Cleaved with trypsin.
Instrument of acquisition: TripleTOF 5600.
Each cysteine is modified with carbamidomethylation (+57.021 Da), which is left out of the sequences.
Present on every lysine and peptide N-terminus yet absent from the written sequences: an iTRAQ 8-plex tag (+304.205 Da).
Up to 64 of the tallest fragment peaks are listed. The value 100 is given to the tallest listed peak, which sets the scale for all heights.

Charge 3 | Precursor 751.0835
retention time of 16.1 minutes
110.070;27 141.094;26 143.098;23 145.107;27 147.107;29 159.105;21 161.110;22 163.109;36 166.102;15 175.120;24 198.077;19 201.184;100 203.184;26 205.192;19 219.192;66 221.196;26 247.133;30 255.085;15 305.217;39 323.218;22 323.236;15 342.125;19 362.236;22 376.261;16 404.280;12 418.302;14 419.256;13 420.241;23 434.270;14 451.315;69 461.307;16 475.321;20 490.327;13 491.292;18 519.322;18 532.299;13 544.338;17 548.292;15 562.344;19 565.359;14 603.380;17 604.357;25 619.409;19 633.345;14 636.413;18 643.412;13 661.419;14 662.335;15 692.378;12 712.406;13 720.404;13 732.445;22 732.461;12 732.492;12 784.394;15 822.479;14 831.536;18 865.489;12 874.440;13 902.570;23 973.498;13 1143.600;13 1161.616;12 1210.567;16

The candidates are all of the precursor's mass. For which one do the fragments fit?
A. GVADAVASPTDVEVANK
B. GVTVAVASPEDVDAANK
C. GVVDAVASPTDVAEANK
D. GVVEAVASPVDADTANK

The answer is B.

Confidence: 99%
Peak assignments: 451.315 (y1), 565.359 (y2), 362.236 (b1), 461.307 (b2), 562.344 (b3), 661.419 (b4), 732.461 (b5), 831.536 (b6), 902.570 (b7), 544.338 (b3-H2O), 643.412 (b4-H2O)